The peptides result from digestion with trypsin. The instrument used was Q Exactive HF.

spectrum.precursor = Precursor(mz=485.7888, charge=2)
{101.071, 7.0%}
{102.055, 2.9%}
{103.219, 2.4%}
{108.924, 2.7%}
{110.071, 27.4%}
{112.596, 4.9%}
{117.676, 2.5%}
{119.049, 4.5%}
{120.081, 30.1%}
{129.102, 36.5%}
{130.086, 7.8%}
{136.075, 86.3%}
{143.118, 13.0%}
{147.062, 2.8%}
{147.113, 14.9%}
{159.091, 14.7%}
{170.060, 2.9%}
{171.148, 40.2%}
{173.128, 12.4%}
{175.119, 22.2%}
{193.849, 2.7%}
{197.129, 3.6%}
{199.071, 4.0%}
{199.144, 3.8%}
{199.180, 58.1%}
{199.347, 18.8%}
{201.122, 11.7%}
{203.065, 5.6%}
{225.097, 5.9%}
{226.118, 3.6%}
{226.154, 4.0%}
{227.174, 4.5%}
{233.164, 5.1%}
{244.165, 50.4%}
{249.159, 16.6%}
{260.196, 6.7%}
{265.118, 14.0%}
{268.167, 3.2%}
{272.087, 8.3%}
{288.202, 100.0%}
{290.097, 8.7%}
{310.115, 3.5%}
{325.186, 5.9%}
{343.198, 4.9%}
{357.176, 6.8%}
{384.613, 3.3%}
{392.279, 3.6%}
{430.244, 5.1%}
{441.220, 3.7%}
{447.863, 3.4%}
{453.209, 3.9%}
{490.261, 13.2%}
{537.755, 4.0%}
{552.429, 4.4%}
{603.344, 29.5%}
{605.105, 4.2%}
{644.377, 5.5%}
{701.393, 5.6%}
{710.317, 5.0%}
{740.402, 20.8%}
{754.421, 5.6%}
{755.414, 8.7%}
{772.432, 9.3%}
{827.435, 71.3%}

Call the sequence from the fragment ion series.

From precursor m/z 485.7888 and charge 2+, the neutral mass comes to 969.563 Da.

Series: y; read from: C-terminus; start: water plus a proton (19.018):
y1 147.113: +128.095 = K
y2 244.165: +97.052 = P
y3 430.244: +186.079 = W
y5 644.377: +214.133 = a gap, perhaps L/I + T
y6 772.432: +128.055 = Q
Gap from the last y ion to MH+: 198.14 = perhaps V + V

What the steps support is [gap 198.14]Q[gap 214.133]WPK; they leave the rest open.

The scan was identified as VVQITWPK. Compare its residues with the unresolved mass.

198.14 = VV (calculated 198.137)
214.133 = IT (calculated 214.132)
Whole peptide: calculated 969.565 Da, measured 969.563.

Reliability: 95%
Fragment matches: 147.113 = y1+; 244.165 = y2+; 430.244 = y3+; 644.377 = y5+; 772.432 = y6+; 199.144 = b2+; 129.102 = y1-H2O+; 130.086 = y1-NH3+; 226.154 = y2-H2O+; 754.421 = y6-H2O+; 755.414 = y6-NH3+; 171.148 = a2+; 101.071 = immonium Q; 159.091 = immonium W
Probably co-isolated: IISDSISHLSDLR [z=3] - 175.119 = y1+; 227.174 = b2+; 288.202 = y2+; 490.261 = y4+; 603.344 = y5+; 740.402 = y6+; 827.435 = y7+